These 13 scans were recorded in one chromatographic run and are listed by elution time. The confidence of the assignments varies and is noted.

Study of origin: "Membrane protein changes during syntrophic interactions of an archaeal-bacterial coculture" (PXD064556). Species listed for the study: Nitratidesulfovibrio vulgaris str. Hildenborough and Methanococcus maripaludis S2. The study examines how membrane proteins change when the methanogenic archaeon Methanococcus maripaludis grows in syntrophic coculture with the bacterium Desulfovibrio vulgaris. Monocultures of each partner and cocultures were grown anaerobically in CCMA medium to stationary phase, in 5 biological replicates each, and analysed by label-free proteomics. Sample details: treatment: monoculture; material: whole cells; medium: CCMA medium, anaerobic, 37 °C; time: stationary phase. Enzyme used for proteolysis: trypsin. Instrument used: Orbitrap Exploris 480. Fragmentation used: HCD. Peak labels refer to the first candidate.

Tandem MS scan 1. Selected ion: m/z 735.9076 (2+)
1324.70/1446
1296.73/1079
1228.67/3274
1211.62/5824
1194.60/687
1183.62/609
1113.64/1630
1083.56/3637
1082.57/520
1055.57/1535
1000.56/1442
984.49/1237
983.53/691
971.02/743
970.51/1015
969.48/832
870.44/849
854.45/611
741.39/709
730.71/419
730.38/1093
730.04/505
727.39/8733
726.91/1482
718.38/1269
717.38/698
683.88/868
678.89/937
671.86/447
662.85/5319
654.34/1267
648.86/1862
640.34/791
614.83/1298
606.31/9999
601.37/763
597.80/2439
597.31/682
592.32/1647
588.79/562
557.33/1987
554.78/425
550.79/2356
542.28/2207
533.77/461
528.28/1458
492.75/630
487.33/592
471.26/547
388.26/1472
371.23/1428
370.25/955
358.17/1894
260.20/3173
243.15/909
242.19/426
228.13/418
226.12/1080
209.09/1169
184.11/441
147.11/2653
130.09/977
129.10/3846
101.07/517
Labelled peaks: [(147.11, "y1"), (260.20, "y2"), (388.26, "y3"), (487.33, "y4"), (601.37, "y5"), (1000.56, "y8"), (1113.64, "y9"), (557.33, "y9 2+"), (1228.67, "y10"), (614.83, "y10 2+"), (678.89, "y11 2+"), (243.15, "b2"), (358.17, "b3"), (471.26, "b4"), (870.44, "b7"), (984.49, "b8"), (492.75, "b8 2+"), (1083.56, "b9"), (542.28, "b9 2+"), (1211.62, "b10"), (606.31, "b10 2+"), (1324.70, "b11"), (662.85, "b11 2+"), (129.10, "y1-H2O"), (130.09, "y1-NH3"), (242.19, "y2-H2O"), (370.25, "y3-H2O"), (371.23, "y3-NH3"), (983.53, "y8-NH3"), (226.12, "b2-NH3"), (533.77, "b9-NH3 2+"), (597.31, "b10-H2O 2+"), (597.80, "b10-NH3 2+"), (654.34, "b11-NH3 2+"), (1055.57, "a9"), (1183.62, "a10"), (726.91, "parent-H2O 2+"), (727.39, "parent-NH3 2+"), (228.13, "int IN"), (101.07, "immonium Q")]
Likeliest peptide: NKDINRENVQIK
Reliability: 0.99
Monoisotopic mass: 1469.7950 Da | Neutral mass: 1469.801 Da | Stretches of unproven order: N5-E7

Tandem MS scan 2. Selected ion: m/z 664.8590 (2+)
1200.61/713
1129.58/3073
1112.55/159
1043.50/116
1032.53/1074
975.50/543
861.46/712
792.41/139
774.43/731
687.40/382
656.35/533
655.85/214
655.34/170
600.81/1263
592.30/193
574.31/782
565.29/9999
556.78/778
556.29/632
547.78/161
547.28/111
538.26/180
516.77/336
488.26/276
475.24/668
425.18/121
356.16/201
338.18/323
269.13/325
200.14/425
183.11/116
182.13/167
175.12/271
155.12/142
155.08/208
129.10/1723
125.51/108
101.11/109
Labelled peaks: [(175.12, "y1"), (338.18, "y2"), (475.24, "y3"), (574.31, "y4"), (687.40, "y5"), (774.43, "y6"), (861.46, "y7"), (975.50, "y8"), (488.26, "y8 2+"), (1032.53, "y9"), (516.77, "y9 2+"), (1129.58, "y10"), (565.29, "y10 2+"), (1200.61, "y11"), (600.81, "y11 2+"), (200.14, "b2"), (1112.55, "y10-NH3"), (556.29, "y10-H2O 2+"), (556.78, "y10-NH3 2+"), (592.30, "y11-NH3 2+"), (182.13, "b2-H2O"), (183.11, "b2-NH3"), (538.26, "b6-NH3"), (101.11, "a1"), (655.85, "parent-H2O 2+"), (656.35, "parent-NH3 2+"), (155.08, "int PG"), (269.13, "int PGN"), (356.16, "int PGNS")]
Likeliest peptide: KAPGNSSIVHYR
Reliability: 0.99
Monoisotopic mass: 1327.6997 Da | Neutral mass: 1327.703 Da | Stretches of unproven order: none

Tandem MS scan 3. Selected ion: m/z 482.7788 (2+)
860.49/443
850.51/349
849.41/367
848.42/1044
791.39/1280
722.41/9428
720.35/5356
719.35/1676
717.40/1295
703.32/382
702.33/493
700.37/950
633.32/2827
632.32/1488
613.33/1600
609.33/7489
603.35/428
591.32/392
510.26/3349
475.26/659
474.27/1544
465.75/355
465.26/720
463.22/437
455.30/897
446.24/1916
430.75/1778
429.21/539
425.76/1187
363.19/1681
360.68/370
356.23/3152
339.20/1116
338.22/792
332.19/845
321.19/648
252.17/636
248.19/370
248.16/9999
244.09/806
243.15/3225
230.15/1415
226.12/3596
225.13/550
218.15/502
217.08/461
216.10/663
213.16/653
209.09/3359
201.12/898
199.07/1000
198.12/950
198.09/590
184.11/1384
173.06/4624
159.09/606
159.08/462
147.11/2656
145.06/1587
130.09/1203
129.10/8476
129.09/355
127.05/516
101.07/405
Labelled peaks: [(147.11, "y1"), (248.16, "y2"), (363.19, "y3"), (510.26, "y4"), (609.33, "y5"), (722.41, "y6"), (850.51, "y7"), (425.76, "y7 2+"), (243.15, "b2"), (356.23, "b3"), (455.30, "b4"), (717.40, "b6"), (129.10, "y1-H2O"), (130.09, "y1-NH3"), (230.15, "y2-H2O"), (591.32, "y5-H2O"), (225.13, "b2-H2O"), (226.12, "b2-NH3"), (338.22, "b3-H2O"), (339.20, "b3-NH3"), (700.37, "b6-NH3"), (474.27, "parent-NH3 2+"), (199.07, "int DT-H2O"), (213.16, "int IV"), (217.08, "int DT"), (463.22, "int VFDT"), (475.26, "int IVFD")]
Likeliest peptide: NKIVFDTK
Reliability: 0.99
Monoisotopic mass: 963.5389 Da | Neutral mass: 963.543 Da | Stretches of unproven order: none

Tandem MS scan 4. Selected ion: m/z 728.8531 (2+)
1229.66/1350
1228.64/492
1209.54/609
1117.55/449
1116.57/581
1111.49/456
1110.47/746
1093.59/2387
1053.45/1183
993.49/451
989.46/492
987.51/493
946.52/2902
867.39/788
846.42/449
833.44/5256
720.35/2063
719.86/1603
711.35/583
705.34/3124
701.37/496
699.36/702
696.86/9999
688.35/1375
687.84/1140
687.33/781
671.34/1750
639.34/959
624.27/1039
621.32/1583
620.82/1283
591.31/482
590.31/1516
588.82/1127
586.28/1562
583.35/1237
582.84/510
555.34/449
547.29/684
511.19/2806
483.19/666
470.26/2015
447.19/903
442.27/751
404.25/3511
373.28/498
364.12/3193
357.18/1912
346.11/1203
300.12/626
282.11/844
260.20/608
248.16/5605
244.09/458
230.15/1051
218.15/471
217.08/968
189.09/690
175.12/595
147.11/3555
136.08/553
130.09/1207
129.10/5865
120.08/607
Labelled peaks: [(147.11, "y1"), (248.16, "y2"), (404.25, "y4"), (590.31, "y6"), (705.34, "y7"), (833.44, "y8"), (946.52, "y9"), (1093.59, "y10"), (547.29, "y10 2+"), (620.82, "y11 2+"), (671.34, "y12 2+"), (217.08, "b2"), (364.12, "b3"), (511.19, "b4"), (624.27, "b5"), (867.39, "b7"), (1053.45, "b9"), (1110.47, "b10"), (1209.54, "b11"), (129.10, "y1-H2O"), (130.09, "y1-NH3"), (230.15, "y2-H2O"), (687.33, "y7-H2O"), (588.82, "y11-CH4SO 2+"), (639.34, "y12-CH4SO 2+"), (300.12, "b3-CH4SO"), (346.11, "b3-H2O"), (447.19, "b4-CH4SO"), (989.46, "b9-CH4SO"), (189.09, "a2"), (483.19, "a4"), (696.86, "parent-CH4SO 2+"), (719.86, "parent-H2O 2+"), (244.09, "int ADG"), (120.08, "immonium F"), (621.32, "y11 2+ M+1"), (720.35, "parent-H2O 2+ M+1")]
Likeliest peptide: DTM[Oxidation]FIKDADGVTK
Reliability: 0.99
Monoisotopic mass: 1455.6915 Da | Neutral mass: 1455.692 Da | Stretches of unproven order: A8-D9

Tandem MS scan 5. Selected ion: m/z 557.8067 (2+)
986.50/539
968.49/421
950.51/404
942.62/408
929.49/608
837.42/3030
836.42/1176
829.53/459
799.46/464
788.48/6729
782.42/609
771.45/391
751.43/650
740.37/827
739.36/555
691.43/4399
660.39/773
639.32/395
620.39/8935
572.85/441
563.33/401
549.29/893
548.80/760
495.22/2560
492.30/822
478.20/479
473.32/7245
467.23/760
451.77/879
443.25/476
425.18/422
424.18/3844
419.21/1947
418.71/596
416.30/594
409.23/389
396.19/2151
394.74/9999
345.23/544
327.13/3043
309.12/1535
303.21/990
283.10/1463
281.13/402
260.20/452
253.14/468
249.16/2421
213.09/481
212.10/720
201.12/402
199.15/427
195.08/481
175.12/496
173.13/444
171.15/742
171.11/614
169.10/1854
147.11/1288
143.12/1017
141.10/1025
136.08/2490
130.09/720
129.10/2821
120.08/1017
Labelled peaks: [(147.11, "y1"), (303.21, "y2"), (416.30, "y3"), (473.32, "y4"), (620.39, "y5"), (691.43, "y6"), (788.48, "y7"), (394.74, "y7 2+"), (451.77, "y8 2+"), (213.09, "b2"), (327.13, "b3"), (424.18, "b4"), (495.22, "b5"), (968.49, "b9"), (129.10, "y1-H2O"), (130.09, "y1-NH3"), (771.45, "y7-NH3"), (443.25, "y8-NH3 2+"), (195.08, "b2-H2O"), (309.12, "b3-H2O"), (478.20, "b5-NH3"), (396.19, "a4"), (467.23, "a5"), (548.80, "parent-H2O 2+"), (549.29, "parent-NH3 2+"), (141.10, "int PA-CO"), (143.12, "int GI-CO"), (169.10, "int PA"), (171.11, "int GI"), (212.10, "int NP"), (120.08, "immonium F")]
Likeliest peptide: [Gln->pyro-Glu]-QTNPAFGIRK
Reliability: 0.99
Monoisotopic mass: 1113.5931 Da | Neutral mass: 1113.599 Da | Stretches of unproven order: Q1-T2

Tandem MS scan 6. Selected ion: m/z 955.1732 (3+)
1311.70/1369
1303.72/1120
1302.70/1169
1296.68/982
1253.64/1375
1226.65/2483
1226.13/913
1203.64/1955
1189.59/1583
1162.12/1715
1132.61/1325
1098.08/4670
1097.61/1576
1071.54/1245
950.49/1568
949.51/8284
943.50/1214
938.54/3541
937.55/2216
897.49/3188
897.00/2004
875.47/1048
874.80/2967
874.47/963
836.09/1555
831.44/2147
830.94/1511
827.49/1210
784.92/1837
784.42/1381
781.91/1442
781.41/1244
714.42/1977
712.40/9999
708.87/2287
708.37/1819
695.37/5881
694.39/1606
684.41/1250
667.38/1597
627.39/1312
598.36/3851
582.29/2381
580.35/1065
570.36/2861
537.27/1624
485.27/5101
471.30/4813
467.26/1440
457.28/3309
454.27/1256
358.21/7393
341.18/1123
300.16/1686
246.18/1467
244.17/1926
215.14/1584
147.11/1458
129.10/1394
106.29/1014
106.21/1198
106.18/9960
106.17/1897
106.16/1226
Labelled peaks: [(147.11, "y1"), (246.18, "y2"), (244.17, "y4 2+"), (1132.61, "y10"), (1203.64, "y11"), (1302.70, "y12"), (784.42, "y14 2+"), (897.00, "y16 2+"), (1226.13, "y22 2+"), (874.47, "y24 3+"), (300.16, "b3"), (1071.54, "b10"), (1296.68, "b12"), (781.41, "b14 2+"), (830.94, "b15 2+"), (129.10, "y1-H2O"), (598.36, "y5-H2O"), (831.44, "y7-NH3"), (708.37, "b13-H2O 2+"), (708.87, "b13-NH3 2+"), (215.14, "a2"), (949.51, "parent-NH3 3+"), (781.91, "b14 2+ M+1"), (784.92, "y14 2+ M+1")]
Likeliest peptide: EIGIEKGSQEPKHQVAGNITMEQIVK
Reliability: 0.90
Monoisotopic mass: 2862.4909 Da | Neutral mass: 2862.498 Da | Stretches of unproven order: E1-I2, E5-E10, P11-K12, H13-Q14, G17-E22, Q23-I24

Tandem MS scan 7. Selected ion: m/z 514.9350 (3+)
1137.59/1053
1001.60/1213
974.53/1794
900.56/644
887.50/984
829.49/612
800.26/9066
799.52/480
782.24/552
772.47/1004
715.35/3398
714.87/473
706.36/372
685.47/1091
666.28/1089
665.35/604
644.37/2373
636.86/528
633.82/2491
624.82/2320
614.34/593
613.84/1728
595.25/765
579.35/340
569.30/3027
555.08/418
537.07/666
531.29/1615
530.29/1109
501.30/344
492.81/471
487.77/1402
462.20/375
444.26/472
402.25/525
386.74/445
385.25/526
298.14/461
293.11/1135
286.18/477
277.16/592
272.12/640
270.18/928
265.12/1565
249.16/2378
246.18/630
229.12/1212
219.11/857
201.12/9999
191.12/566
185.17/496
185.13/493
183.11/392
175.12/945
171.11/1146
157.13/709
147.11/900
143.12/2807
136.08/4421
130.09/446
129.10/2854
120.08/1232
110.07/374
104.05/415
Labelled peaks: [(175.12, "y1"), (402.25, "y3"), (531.29, "y4"), (644.37, "y5"), (772.47, "y6"), (386.74, "y6 2+"), (887.50, "y7"), (974.53, "y8"), (487.77, "y8 2+"), (1137.59, "y9"), (569.30, "y9 2+"), (633.82, "y10 2+"), (715.35, "y11 2+"), (277.16, "b2"), (624.82, "y10-H2O 2+"), (249.16, "a2"), (136.08, "immonium Y")]
Likeliest peptide: IYEYSDKLENIR
Reliability: 0.99
Monoisotopic mass: 1541.7726 Da | Neutral mass: 1541.783 Da | Stretches of unproven order: N10-I11

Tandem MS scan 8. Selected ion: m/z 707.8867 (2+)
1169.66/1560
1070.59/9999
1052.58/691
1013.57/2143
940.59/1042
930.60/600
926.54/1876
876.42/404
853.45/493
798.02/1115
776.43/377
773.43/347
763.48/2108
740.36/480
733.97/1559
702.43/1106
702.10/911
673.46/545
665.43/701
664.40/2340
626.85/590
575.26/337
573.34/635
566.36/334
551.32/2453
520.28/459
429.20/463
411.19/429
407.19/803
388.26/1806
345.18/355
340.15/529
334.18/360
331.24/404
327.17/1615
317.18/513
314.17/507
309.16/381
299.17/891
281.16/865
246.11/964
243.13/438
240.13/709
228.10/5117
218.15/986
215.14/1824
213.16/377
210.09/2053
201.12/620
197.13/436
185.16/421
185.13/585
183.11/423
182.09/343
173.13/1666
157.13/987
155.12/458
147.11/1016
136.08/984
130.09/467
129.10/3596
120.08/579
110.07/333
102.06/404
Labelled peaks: [(147.11, "y1"), (218.15, "y2"), (331.24, "y3"), (388.26, "y4"), (551.32, "y5"), (664.40, "y6"), (763.48, "y7"), (926.54, "y8"), (1013.57, "y9"), (1070.59, "y10"), (1169.66, "y11"), (246.11, "b3"), (345.18, "b4"), (129.10, "y1-H2O"), (130.09, "y1-NH3"), (201.12, "y2-NH3"), (1052.58, "y10-H2O"), (626.85, "y12-H2O 2+"), (228.10, "b3-H2O"), (327.17, "b4-H2O"), (317.18, "a4"), (157.13, "int LA-CO"), (185.13, "int LA"), (185.16, "int VI-CO"), (213.16, "int VI"), (334.18, "int IYG"), (407.19, "int VGSY"), (136.08, "immonium Y")]
Likeliest peptide: GSTVGSYVIYGLAK
Reliability: 0.99
Monoisotopic mass: 1413.7504 Da | Neutral mass: 1413.759 Da | Stretches of unproven order: G1-T3

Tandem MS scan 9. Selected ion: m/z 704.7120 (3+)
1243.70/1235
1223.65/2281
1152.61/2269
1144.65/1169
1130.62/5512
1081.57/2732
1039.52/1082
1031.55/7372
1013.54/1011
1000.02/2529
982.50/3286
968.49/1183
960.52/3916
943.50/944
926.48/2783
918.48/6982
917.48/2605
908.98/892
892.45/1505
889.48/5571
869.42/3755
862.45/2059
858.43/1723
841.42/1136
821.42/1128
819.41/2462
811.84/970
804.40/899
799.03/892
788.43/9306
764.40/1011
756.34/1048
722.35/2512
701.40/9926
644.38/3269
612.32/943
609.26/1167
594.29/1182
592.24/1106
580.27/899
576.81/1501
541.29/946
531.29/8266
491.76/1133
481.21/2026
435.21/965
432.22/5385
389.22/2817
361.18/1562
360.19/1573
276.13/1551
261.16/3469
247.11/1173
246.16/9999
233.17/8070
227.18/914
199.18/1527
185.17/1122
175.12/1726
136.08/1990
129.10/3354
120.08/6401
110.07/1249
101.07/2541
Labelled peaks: [(175.12, "y1"), (246.16, "y2"), (361.18, "y3"), (432.22, "y4"), (531.29, "y5"), (644.38, "y6"), (701.40, "y7"), (788.43, "y8"), (889.48, "y9"), (960.52, "y10"), (1031.55, "y11"), (1130.62, "y12"), (1243.70, "y13"), (862.45, "y17 2+"), (926.48, "y18 2+"), (1000.02, "y19 2+"), (261.16, "b2"), (389.22, "b3"), (869.42, "b7"), (435.21, "b7 2+"), (982.50, "b8"), (491.76, "b8 2+"), (1081.57, "b9"), (541.29, "b9 2+"), (1152.61, "b10"), (576.81, "b10 2+"), (1223.65, "b11"), (612.32, "b11 2+"), (1013.54, "y11-H2O"), (917.48, "y18-H2O 2+"), (233.17, "a2"), (841.42, "a7"), (276.13, "int FQ"), (481.21, "int IDDH"), (101.07, "immonium Q"), (110.07, "immonium H"), (120.08, "immonium F")]
Likeliest peptide: IFQIDDHIVAATSGLVADAR
Reliability: 0.99
Monoisotopic mass: 2111.1011 Da | Neutral mass: 2111.114 Da | Stretches of unproven order: I4-H7

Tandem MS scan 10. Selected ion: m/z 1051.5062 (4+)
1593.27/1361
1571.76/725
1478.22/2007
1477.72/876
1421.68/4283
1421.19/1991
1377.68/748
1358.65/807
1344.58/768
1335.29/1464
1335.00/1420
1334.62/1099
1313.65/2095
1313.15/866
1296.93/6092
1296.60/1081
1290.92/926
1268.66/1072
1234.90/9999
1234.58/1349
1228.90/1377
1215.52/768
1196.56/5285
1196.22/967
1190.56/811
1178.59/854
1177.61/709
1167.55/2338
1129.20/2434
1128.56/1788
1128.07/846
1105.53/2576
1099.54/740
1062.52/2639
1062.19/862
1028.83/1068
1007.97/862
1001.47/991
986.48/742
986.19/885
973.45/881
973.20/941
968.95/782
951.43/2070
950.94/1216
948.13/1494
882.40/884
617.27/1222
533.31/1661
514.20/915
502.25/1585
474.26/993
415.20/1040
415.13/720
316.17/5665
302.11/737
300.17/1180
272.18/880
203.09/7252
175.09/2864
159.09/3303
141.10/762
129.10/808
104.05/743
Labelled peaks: [(533.31, "y5"), (1215.52, "y11"), (1344.58, "y12"), (882.40, "y16 2+"), (950.94, "y17 2+"), (1128.07, "y20 2+"), (1177.61, "y21 2+"), (1313.15, "y24 2+"), (1377.68, "y25 2+"), (1421.19, "y26 2+"), (1477.72, "y27 2+"), (1062.19, "y29 3+"), (1196.22, "y33 3+"), (1234.58, "y34 3+"), (1296.60, "y35 3+"), (203.09, "b2"), (316.17, "b3"), (502.25, "b4"), (617.27, "b5"), (1290.92, "b35 3+"), (1421.68, "b26-NH3 2+"), (175.09, "a2"), (474.26, "a4"), (415.20, "int LWD"), (104.05, "immonium M"), (159.09, "immonium W"), (951.43, "y17 2+ M+1"), (1062.52, "y29 3+ M+1"), (1313.65, "y24 2+ M+1"), (1478.22, "y27 2+ M+1")]
Likeliest peptide: MALWDSDAETEISEGDVVKLIHGYAKESGEYMDLSTGR
Reliability: 0.45
Also possible: MALWDSDAETEISEGDVVKIIHGYAKESGEYMDLSTGR (prob. 0.45)
These differ only by I and L, which have the same mass.
Neutral mass: 4201.996 Da

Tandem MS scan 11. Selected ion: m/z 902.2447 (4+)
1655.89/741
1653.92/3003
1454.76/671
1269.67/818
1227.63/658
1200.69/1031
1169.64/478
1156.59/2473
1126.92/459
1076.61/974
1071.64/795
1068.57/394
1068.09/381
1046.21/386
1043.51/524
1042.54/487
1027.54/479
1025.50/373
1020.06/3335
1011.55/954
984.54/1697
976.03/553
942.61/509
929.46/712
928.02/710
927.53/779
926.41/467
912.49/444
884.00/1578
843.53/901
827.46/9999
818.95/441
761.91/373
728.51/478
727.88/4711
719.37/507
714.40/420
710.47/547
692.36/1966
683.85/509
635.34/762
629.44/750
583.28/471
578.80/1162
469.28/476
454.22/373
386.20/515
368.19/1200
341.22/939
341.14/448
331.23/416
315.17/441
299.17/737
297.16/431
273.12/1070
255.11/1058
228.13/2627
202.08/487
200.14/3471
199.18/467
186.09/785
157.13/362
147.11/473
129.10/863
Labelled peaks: [(147.11, "y1"), (331.23, "y3"), (629.44, "y6"), (728.51, "y7"), (843.53, "y8"), (942.61, "y9"), (1071.64, "y10"), (1200.69, "y11"), (714.40, "y13 2+"), (1653.92, "y15"), (827.46, "y15 2+"), (884.00, "y16 2+"), (927.53, "y17 2+"), (984.54, "y18 2+"), (1020.06, "y19 2+"), (1076.61, "y20 2+"), (228.13, "b2"), (341.22, "b3"), (469.28, "b4"), (1027.54, "b9"), (1156.59, "b10"), (578.80, "b10 2+"), (1269.67, "b11"), (635.34, "b11 2+"), (692.36, "b12 2+"), (1454.76, "b13"), (727.88, "b13 2+"), (129.10, "y1-H2O"), (818.95, "y15-NH3 2+"), (976.03, "y18-NH3 2+"), (1011.55, "y19-NH3 2+"), (1068.09, "y20-NH3 2+"), (683.85, "b12-NH3 2+"), (719.37, "b13-NH3 2+"), (200.14, "a2"), (186.09, "int NA"), (202.08, "int NS"), (255.11, "int ANS-H2O"), (273.12, "int ANS"), (297.16, "int NSI-H2O"), (299.17, "int LNA"), (315.17, "int NSI"), (386.20, "int IANS"), (583.28, "int PENLE")]
Likeliest peptide: NILQKLSDDELNAIANSIPENLEEVDVGKLAIK
Reliability: 0.99
Monoisotopic mass: 3604.9200 Da | Neutral mass: 3604.950 Da | Stretches of unproven order: N1-I2, K5-D9, P19-E20, N21-L22, G28-L30, A31-I32

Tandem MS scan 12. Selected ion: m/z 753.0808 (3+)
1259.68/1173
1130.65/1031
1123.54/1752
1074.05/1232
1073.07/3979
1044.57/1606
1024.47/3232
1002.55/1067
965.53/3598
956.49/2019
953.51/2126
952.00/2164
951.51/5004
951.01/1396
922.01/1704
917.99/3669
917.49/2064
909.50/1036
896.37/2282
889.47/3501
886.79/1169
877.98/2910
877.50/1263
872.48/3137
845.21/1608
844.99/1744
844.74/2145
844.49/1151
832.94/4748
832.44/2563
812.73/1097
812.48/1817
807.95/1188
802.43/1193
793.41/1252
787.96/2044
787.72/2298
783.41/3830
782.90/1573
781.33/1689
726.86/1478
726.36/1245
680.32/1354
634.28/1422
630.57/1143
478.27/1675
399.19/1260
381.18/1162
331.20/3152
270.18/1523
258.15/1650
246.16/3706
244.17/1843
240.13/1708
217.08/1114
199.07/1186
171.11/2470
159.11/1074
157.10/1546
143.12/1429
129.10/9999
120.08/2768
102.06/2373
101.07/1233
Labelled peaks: [(331.20, "y3"), (478.27, "y4"), (680.32, "y6"), (793.41, "y7"), (956.49, "y8"), (951.01, "y16 2+"), (171.11, "b2"), (258.15, "b3"), (129.10, "y1-H2O"), (157.10, "y3-H2O 2+"), (240.13, "b3-H2O"), (143.12, "a2"), (101.07, "immonium Q"), (102.06, "immonium E"), (120.08, "immonium F")]
Likeliest peptide: IGSVFSQVIEKLYLSDFPSK
Reliability: 0.90
Monoisotopic mass: 2256.2042 Da | Neutral mass: 2256.221 Da | Stretches of unproven order: I1-G2, F5-L12, S15-D16, P18-K20

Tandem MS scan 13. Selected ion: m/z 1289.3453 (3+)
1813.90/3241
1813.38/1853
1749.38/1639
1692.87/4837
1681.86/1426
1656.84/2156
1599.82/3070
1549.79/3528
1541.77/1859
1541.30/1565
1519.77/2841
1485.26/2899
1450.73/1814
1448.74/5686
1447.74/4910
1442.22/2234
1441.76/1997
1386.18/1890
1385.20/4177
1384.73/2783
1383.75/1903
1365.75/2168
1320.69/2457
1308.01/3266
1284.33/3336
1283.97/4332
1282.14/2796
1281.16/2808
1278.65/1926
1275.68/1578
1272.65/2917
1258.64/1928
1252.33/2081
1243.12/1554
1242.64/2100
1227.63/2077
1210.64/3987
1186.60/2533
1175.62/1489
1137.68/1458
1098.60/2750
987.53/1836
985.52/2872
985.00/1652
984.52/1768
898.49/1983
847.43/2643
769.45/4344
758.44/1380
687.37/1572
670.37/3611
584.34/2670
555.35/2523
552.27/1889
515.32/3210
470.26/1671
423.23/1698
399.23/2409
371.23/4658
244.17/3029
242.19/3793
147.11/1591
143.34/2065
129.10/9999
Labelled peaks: [(147.11, "y1"), (423.23, "y3"), (552.27, "y4"), (1447.74, "y12"), (1681.86, "y14"), (242.19, "b2"), (371.23, "b3"), (555.35, "b5"), (670.37, "b6"), (769.45, "b7"), (898.49, "b8"), (985.52, "b9"), (1098.60, "b10"), (1227.63, "b11"), (1383.75, "b13"), (1258.64, "b24 2+"), (129.10, "y1-H2O"), (1210.64, "b11-NH3"), (399.23, "int LADV"), (1448.74, "y12 M+1")]
Likeliest peptide: LKELADVESIEGVISSLDGTKYAPIVTENLEEFEK
Reliability: 0.90
Monoisotopic mass: 3864.9772 Da | Neutral mass: 3865.014 Da | Stretches of unproven order: L1-K2, L4-A5, G12-V13, I14-K21, Y22-A23, I25-E31, F33-E34